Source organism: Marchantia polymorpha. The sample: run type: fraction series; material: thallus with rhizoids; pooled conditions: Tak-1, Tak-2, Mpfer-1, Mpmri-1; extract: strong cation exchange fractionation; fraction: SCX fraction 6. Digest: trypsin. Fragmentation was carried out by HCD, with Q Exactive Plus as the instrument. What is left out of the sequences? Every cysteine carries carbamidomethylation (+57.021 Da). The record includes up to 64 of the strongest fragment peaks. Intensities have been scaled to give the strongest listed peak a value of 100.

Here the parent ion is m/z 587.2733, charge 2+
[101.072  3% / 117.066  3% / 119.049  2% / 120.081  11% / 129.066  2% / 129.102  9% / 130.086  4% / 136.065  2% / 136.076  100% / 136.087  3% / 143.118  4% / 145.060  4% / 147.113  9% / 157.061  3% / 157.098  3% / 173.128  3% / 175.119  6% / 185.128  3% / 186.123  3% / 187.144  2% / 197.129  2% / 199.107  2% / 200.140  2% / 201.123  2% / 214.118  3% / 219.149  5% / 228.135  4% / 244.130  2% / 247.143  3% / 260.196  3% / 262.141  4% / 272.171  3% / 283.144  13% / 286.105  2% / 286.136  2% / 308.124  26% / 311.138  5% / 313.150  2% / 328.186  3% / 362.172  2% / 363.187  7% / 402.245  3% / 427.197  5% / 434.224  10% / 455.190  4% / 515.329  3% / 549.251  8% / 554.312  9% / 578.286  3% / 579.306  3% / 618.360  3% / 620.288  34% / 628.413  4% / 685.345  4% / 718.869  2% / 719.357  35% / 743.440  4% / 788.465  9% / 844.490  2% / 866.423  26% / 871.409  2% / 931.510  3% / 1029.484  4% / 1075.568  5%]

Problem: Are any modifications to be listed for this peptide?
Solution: No modifications to list.

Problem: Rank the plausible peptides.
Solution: SGYFVADATDK (prob. 0.99)

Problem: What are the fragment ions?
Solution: y(1) (147.113), y(2) (262.141), y(3) (363.187), y(4) (434.224), y(5) (549.251), y(6) (620.288), y(7) (719.357), y(8) (866.423), y(9) (1029.484), b(2) (145.060), b(3) (308.124), b(4) (455.190), y(1)-H2O (129.102), y(1)-NH3 (130.086), y(2)-H2O (244.130), a(2) (117.066), a(4) (427.197), FV-CO internal (219.149), FV internal (247.143), YF-CO internal (283.144), YF internal (311.138), Imm-F (120.081), Imm-Y (136.076)
Probable co-eluting peptide: VGSSTDLIVQR (2+, m/z 587.82): b(2) (157.098), y(1) (175.119), y(3) (402.245), y(4) (515.329), y(5) (628.413), y(6) (743.440), y(7) (844.490), y(10) (1075.568)